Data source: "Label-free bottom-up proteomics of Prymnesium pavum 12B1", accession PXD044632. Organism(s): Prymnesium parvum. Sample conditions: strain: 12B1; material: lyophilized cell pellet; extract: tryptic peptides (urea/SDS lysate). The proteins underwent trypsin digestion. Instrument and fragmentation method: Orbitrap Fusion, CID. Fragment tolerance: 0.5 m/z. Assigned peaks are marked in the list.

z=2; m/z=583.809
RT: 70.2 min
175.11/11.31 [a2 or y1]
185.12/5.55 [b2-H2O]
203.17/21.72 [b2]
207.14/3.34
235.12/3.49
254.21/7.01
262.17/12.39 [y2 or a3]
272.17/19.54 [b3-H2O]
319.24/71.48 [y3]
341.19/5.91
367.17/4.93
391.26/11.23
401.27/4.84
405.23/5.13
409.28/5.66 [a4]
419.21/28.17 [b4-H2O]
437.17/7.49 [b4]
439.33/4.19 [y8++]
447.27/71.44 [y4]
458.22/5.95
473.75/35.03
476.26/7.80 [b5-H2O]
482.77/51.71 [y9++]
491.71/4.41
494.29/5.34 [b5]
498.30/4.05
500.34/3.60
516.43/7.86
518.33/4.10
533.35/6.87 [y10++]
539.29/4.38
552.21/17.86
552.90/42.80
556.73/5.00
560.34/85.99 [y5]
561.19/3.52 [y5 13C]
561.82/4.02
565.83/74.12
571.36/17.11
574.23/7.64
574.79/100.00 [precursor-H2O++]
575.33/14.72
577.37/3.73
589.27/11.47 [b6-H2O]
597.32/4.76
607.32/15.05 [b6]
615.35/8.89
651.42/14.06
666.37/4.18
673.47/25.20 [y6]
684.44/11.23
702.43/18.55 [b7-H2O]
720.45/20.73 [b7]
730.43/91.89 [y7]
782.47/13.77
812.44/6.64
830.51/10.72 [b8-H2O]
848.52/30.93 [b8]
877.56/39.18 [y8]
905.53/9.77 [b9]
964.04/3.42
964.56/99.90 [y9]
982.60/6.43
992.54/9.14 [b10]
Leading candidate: TTSFGLLQGSR 0.99
Calculated mass: 1165.6091 Da
Explained intensity: 71%
Bond coverage: 10 of 10
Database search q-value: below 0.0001
Taxon: Prymnesium parvum
Measured neutral mass: 1165.603 Da
Order not fixed by the main ion series: none